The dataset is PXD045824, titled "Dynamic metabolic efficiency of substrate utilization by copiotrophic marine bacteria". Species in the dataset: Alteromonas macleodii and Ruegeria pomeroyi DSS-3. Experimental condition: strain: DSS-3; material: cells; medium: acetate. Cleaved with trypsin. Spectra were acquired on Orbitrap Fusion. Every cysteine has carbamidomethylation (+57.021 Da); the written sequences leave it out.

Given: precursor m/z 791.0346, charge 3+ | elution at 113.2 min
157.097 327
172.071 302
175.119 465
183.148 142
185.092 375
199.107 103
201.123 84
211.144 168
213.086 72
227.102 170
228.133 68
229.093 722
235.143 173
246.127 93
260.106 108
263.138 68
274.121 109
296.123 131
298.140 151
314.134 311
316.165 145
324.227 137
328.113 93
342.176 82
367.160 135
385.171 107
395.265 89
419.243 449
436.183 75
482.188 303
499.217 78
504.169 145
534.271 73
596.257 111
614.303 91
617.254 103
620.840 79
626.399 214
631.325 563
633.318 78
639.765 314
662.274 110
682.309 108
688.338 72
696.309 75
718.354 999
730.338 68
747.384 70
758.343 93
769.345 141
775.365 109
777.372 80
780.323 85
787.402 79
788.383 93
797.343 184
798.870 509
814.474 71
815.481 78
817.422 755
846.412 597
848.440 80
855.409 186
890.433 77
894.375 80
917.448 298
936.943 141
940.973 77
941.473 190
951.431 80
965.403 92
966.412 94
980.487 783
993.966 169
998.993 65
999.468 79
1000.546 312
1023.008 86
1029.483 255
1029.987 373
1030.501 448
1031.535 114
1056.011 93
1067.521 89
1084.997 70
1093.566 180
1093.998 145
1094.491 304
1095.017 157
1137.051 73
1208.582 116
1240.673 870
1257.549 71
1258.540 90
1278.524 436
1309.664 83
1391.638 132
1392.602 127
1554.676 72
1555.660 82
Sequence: SPEANYLPGPDDIYVSPDMIR, carrying a sodium ion in place of a proton (+21.982 Da) at an undetermined site - fairly high
Organism: Ruegeria pomeroyi
Peak assignments: 157.097 is a2+ | 175.119 is y1+ | 183.148 is int(LP-CO) | 185.092 is b2+ | 199.107 is int(PE-CO) | 211.144 is int(LP) | 213.086 is int(PD) | 227.102 is int(PE) | 235.143 is int(YV-CO) | 263.138 is int(YV) | 296.123 is b3-H2O+ | 298.140 is int(PEA) | 314.134 is b3+ | 316.165 is y5++ | 367.160 is b4-H2O+ | 385.171 is b4+ | 419.243 is y3+ | 482.188 is b5-NH3+ | 499.217 is b5+ | 504.169 is int(PGPD[Cation:Na]D) | 534.271 is y4+ | 614.303 is y5-NH3+ | 617.254 is int(PGPD[Cation:Na]DI) | 631.325 is y5+ | 662.274 is b6+ | 718.354 is y6+ | 775.365 is b7+ | 798.870 is y14++ | 817.422 is y7+ | 846.412 is y15-H2O++ | 855.409 is y15++ | 936.943 is y16++ | 980.487 is y8+ | 993.966 is y17++ | 1029.483 is y18++ | 1029.987 is y18++ 13C | 1084.997 is y19-H2O++ | 1093.566 is y9+ | 1093.998 is y19++ | 1094.491 is y19++ 13C | 1278.524 is b12+ | 1554.676 is b14+